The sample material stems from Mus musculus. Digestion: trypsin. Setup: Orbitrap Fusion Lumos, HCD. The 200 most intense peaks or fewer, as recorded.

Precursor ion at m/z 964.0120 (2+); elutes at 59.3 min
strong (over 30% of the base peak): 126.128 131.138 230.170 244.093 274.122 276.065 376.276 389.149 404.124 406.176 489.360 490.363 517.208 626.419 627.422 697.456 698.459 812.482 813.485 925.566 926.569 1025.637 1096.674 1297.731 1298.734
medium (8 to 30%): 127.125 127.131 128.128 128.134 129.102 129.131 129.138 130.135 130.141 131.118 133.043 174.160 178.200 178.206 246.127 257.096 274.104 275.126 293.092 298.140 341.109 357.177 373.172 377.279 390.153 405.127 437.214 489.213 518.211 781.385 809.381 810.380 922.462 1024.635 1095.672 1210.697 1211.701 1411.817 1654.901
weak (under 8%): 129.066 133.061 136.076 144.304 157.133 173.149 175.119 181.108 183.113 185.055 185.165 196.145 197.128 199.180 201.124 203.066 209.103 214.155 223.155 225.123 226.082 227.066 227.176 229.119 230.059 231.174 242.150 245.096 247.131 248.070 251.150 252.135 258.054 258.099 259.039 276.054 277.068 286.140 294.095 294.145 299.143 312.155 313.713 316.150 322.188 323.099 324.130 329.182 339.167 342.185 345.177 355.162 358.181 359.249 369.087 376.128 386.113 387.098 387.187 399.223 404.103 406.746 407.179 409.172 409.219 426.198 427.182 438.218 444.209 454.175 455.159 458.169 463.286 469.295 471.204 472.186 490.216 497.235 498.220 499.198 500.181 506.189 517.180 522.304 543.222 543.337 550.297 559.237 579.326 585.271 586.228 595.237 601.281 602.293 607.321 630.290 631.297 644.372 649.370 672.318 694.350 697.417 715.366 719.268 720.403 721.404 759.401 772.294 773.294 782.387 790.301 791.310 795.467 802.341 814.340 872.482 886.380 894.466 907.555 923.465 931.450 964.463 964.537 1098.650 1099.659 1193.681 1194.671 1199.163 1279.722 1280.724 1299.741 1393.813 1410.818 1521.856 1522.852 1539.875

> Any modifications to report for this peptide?
Yes, it has carbamidomethylation on C2 and a TMT 6/10/11-plex tag on K15.

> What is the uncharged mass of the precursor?
In daltons, 1926.009, from (m/z − 1.00728) × 2.

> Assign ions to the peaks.
376.276 y1, 489.360 y2, 626.419 y3, 697.456 y4, 812.482 y5, 925.566 y6, 1024.635 y7, 1095.672 y8, 1210.697 y9, 1297.731 y10, 649.370 y10++, 1410.818 y11, 274.122 b2, 389.149 b3, 517.208 b4, 630.290 b5, 359.249 y1-NH3, 907.555 y6-H2O, 1193.681 y9-NH3, 1279.722 y10-H2O, 1521.856 y12-NH3, 499.198 b4-H2O, 500.181 b4-NH3, 814.340 b7-H2O, 246.127 a2, 489.213 a4, 602.293 a5, 181.108 int(AH-CO), 183.113 int(IS-H2O), 185.055 int(SD-H2O), 201.124 int(IS), 203.066 int(SD), 209.103 int(AH), 214.155 int(QI-CO), 223.155 int(HL-CO), 229.119 int(LD), 242.150 int(QI), 244.093 int(DQ), 248.070 int(C[Carbamidomethyl]D-CO), 251.150 int(HL), 274.104 int(SDA), 276.065 int(C[Carbamidomethyl]D), 286.140 int(DAV), 298.140 int(ISD-H2O), 316.150 int(ISD), 322.188 int(AHL), 324.130 int(DAH), 329.182 int(QIS), 357.177 int(DQI), 373.172 int(SDAV), 387.187 int(ISDA), 399.223 int(DAVL), 404.124 int(C[Carbamidomethyl]DQ), 437.214 int(LDAH), 444.209 int(DQIS), 133.043 immonium C(cam), 230.170 tag ion, 126.128 reporter, 127.125 reporter, 127.131 reporter, 128.128 reporter, 128.134 reporter, 129.131 reporter, 129.138 reporter, 130.135 reporter, 130.141 reporter, 131.138 reporter, 231.174 tag ion M+1, 245.096 int(DQ) M+1, 247.131 a2 M+1, 275.126 b2 M+1, 277.068 int(C[Carbamidomethyl]D) M+1, 299.143 int(ISD-H2O) M+1, 358.181 int(DQI) M+1, 377.279 y1 M+1, 390.153 b3 M+1, 405.127 int(C[Carbamidomethyl]DQ) M+1, 438.218 int(LDAH) M+1, 490.216 a4 M+1, 490.363 y2 M+1, 518.211 b4 M+1, 627.422 y3 M+1, 631.297 b5 M+1, 698.459 y4 M+1, 813.485 y5 M+1, 926.569 y6 M+1, 1025.637 y7 M+1

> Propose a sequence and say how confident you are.
IC[Carbamidomethyl]DQISDAVLDAHLK[TMT6plex] - 99%

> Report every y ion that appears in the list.
y1, y2, y3, y4, y5, y6, y7, y8, y9, y10 and y11.